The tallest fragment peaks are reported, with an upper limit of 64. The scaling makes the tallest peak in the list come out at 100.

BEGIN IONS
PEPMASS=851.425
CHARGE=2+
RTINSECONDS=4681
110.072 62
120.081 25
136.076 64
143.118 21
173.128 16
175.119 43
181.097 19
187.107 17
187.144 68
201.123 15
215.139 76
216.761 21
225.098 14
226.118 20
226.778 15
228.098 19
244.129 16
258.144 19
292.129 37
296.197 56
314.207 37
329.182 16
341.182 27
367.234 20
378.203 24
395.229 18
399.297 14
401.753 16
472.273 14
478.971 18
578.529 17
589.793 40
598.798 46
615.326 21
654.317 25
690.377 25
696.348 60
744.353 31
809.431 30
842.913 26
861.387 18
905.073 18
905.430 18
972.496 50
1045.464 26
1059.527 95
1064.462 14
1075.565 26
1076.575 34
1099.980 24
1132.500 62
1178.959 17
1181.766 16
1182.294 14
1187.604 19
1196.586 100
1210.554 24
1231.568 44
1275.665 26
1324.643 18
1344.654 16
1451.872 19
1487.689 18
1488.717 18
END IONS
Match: TLYQHSYLGYGLMR - almost certain
PTMs: none
Chemical formula: C78H116N20O21S
Theoretical neutral mass: 1700.8345 Da
Cleavages seen: 8 of 13
Protein: aspartate kinase (A0A0F7SRJ3)
Taxon: Phaffia rhodozyma
Precursor neutral mass: 1700.835 Da
Peaks accounted for: 110.07 -> H immonium; 136.08 -> Y immonium; 175.12 -> y1+; 187.14 -> a2+; 215.14 -> b2+; 225.10 -> internal-HS; 292.13 -> internal-YQ; 378.20 -> b3+; 589.79 -> y10-H2O++; 598.80 -> y10++; 654.32 -> y11-NH3++; 696.35 -> y6+; 744.35 -> y12++; 809.43 -> y7+; 842.91 -> precursor-NH3++; 972.50 -> y8+; 1059.53 -> y9+; 1196.59 -> y10+; 1324.64 -> y11+

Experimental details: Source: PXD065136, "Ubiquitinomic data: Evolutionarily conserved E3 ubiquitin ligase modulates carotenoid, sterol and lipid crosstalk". Biological source: Phaffia rhodozyma. Sample details: strain: CBS 6938; genotype: wild type; material: cells; time: 12 h culture; extract: K-ε-GG ubiquitin remnant peptide enrichment. The peptides result from digestion with trypsin. Fragmentation was carried out by HCD, with Q Exactive HF-X as the instrument.